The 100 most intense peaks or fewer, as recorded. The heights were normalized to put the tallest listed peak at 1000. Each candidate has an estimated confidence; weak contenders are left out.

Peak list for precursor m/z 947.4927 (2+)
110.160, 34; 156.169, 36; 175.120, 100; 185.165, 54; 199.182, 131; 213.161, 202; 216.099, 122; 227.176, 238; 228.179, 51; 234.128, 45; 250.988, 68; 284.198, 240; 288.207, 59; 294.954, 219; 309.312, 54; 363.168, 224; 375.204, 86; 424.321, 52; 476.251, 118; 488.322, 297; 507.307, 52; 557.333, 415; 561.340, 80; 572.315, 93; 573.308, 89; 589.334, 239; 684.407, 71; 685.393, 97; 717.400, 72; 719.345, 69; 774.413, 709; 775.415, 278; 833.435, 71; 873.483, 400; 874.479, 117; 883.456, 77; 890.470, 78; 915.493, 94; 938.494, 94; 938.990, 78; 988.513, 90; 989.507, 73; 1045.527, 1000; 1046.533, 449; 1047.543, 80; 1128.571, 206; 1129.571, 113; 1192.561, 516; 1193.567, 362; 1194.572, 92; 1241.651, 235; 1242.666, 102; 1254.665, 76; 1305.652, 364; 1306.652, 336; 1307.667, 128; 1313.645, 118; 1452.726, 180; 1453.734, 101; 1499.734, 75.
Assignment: ILTNFLM(+15.99)GDVGNDSLLR (confident)
Modifications: oxidation on M7
Molecular formula: C82H136N22O27S
Matched intensity: 77%
Bonds covered: 12 of 16
Measured neutral mass: 1892.971 Da
Stretches of unproven order: T3-N4, N12-D13, S14-L15
What each peak is: 175.120 [y1]; 199.182 [a2]; 216.099 [internal TN]; 227.176 [b2]; 228.179 [b2 isotope]; 288.207 [y2]; 363.168 [internal TNF]; 375.204 [internal NFL]; 476.251 [internal LTNF]; 488.322 [y4]; 561.340 [a5]; 572.315 [b5-NH3]; 589.334 [b5]; 684.407 [b6-H2O]; 685.393 [b6-NH3]; 717.400 [y6]; 774.413 [y7]; 775.415 [y7 isotope]; 873.483 [y8]; 874.479 [y8 isotope]; 915.493 [precursor-CH4SO^2]; 938.494 [precursor-H2O^2]; 938.990 [precursor-H2O^2 isotope]; 988.513 [y9]; 1045.527 [y10]; 1046.533 [y10 isotope]; 1047.543 [y10 2nd isotope]; 1128.571 [y11-CH4SO]; 1129.571 [y11-CH4SO isotope]; 1192.561 [y11]; 1193.567 [y11 isotope]; 1194.572 [y11 2nd isotope]; 1241.651 [y12-CH4SO]; 1305.652 [y12]; 1306.652 [y12 isotope]; 1452.726 [y13]; 1453.734 [y13 isotope]

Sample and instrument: The sample is from Homo sapiens. Fragmentation mode: HCD.